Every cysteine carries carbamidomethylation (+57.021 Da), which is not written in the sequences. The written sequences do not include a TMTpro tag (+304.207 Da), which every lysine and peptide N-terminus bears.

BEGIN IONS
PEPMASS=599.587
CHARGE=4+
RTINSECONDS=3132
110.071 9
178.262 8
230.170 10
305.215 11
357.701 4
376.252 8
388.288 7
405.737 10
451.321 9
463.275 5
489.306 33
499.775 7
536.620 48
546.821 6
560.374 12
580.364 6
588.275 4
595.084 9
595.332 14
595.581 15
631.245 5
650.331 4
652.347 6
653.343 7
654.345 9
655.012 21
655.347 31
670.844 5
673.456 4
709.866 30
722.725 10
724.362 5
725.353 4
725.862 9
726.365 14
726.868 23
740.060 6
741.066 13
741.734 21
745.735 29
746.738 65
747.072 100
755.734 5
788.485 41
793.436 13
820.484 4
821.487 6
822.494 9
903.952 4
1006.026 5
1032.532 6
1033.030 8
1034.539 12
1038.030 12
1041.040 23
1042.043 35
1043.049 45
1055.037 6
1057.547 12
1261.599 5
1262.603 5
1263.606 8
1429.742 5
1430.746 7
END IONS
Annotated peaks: -
Putative IDs: unidentified

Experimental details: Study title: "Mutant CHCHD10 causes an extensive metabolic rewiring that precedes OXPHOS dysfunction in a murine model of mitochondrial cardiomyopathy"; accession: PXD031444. organism=Mus musculus. Sample details: material: heart. The protease here was trypsin. The measurements used Orbitrap Fusion Lumos as the mass spectrometer and HCD for fragmentation.